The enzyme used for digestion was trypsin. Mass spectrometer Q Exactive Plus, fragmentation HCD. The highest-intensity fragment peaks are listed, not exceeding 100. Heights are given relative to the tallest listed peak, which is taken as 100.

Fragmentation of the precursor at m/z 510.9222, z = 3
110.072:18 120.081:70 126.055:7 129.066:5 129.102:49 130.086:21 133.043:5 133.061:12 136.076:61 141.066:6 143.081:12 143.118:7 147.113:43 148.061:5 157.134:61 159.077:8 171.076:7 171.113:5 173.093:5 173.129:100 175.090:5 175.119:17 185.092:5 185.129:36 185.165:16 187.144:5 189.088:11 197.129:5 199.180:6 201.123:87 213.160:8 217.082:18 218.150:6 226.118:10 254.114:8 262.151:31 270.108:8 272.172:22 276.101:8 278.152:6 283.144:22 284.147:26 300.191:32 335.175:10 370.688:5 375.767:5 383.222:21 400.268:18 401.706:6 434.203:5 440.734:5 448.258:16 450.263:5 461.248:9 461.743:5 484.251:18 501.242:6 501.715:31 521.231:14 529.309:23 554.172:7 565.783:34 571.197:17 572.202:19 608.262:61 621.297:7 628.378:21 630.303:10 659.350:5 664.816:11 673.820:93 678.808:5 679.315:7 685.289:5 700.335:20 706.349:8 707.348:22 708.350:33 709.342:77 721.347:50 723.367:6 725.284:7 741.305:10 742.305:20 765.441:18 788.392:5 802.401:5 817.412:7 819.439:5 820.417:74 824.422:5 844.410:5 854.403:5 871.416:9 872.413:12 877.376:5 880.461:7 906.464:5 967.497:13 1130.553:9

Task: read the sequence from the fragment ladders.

Given a precursor m/z of 510.9222 and a charge of 3+, the neutral mass equals 1529.745 Da.

From a start of water plus a proton (19.018), the y ions read from the C-terminal end:
y1 175.119: +156.101 = R
y2 272.172: +97.053 = P
y3 400.268: +128.096 = K
y4 529.309: +129.041 = E
y5 628.378: +99.069 = V
y6 765.441: +137.063 = H
y7 880.461: +115.020 = D
y8 967.497: +87.036 = S
y9 1130.553: +163.056 = Y
Gap between the last y ion and the whole peptide (MH+): 400.20 = a gap that this step does not resolve

Together the steps give [400.20]YSDHVEKPR, with each open stretch written as its mass.

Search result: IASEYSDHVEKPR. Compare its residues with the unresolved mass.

400.20: IASE, 400.196 by calculation
Whole peptide: calculated 1529.747 Da, measured 1529.745.

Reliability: firm
Peak labels:
mz,ion
673.820,y11++
709.342,y12++
136.076,Imm-Y
157.134,a2
185.129,b2
565.783,y9++
529.309,y4
272.172,y2
628.378,y5
383.222,y6++
700.335,y12-H2O++
765.441,y6
110.072,Imm-H
400.268,y3
484.251,y8++
175.119,y1
967.497,y8
664.816,y11-H2O++
630.303,b11++
1130.553,y9
880.461,y7
621.297,b11-H2O++
440.734,y7++